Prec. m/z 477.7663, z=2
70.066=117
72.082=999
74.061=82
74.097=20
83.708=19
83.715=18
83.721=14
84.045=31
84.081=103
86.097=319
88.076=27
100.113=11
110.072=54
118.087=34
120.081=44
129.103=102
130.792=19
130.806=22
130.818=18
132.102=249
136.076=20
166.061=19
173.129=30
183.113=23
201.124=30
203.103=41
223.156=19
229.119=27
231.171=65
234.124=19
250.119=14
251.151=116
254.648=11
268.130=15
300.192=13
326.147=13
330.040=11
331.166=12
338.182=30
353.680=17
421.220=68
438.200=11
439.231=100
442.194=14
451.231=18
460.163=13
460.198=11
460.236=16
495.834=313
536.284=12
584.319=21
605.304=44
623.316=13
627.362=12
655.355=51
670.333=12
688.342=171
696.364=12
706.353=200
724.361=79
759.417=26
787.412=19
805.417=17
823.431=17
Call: IHSTPSTVL, probability 0.99
Calculated monoisotopic mass: 953.5182 Da | Explained intensity: 66% | Protein: Kelch-like protein 22 (KLHL22, Q53GT1) | Location: 306-314 | Protein's organism: Homo sapiens | Order not shown by the fragments: none
Fragment annotation:
* 132.102 = y1 +L
* 231.171 = y2 +V
* 421.220 = y8++
* 251.151 = b2 +IH
* 338.182 = b3 +S
* 439.231 = b4 +T
* 536.284 = b5 +P
* 623.316 = b6 +S
* 724.361 = b7 +T
* 823.431 = b8 +V
* 605.304 = b6-H2O
* 706.353 = b7-H2O
* 353.680 = b7-H2O++
* 805.417 = b8-H2O
* 223.156 = a2
* 696.364 = a7
* 173.129 = int TV-CO
* 183.113 = int TV-H2O
* 201.124 = int TV
* 326.147 = int HST
* 70.066 = Imm-P
* 72.082 = Imm-V
* 74.061 = Imm-T
* 86.097 = Imm-L/I
* 110.072 = Imm-H

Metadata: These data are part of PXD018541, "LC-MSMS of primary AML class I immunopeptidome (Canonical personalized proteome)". The sample was obtained from Homo sapiens. The sample: material: leukemic blasts; clinical group: acute myeloid leukemia; extract: MHC class I peptides. The peptides were not produced by a protease digestion step. The experiment used Q Exactive HF as its mass spectrometer.